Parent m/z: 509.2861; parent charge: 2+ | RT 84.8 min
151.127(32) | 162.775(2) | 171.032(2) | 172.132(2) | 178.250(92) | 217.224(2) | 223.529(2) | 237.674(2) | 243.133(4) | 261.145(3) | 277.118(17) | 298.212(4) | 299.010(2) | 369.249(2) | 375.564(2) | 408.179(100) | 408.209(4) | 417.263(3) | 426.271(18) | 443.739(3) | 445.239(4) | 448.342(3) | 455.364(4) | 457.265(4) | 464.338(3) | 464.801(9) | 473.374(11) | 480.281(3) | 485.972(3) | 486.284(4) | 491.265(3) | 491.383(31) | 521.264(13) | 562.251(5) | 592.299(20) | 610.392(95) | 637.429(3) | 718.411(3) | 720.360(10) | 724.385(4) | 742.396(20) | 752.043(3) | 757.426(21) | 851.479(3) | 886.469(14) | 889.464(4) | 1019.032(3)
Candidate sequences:
* ALLQALM[+15.9949]EL (prob. 99%)
Modifications: oxidation on M7
Molecular formula: C45H80N10O14S
Error: +0.0 ppm
Cleavages seen: 6 of 8
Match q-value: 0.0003
Protein match: Protein HGH1 homolog (HGH1, Q9BTY7)
Position in protein: 63-71
Stretches of unproven order: A1-L3
Interpreted peaks: 243.133 -> y2-H2O | 261.145 -> y2 | 298.212 -> b3 | 408.179 -> y3 | 426.271 -> b4 | 457.265 -> y4-CH4SO | 480.281 -> b5-NH3 | 521.264 -> y4 | 592.299 -> y5 | 610.392 -> b6 | 720.360 -> y6 | 757.426 -> b7 | 886.469 -> b8

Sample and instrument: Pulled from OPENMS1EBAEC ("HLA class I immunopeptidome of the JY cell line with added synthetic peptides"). Organism of origin: Homo sapiens. Sample conditions: strain: JY cell line. The peptides under study were measured in the absence of a protease digestion step. How were the ions fragmented? By CID.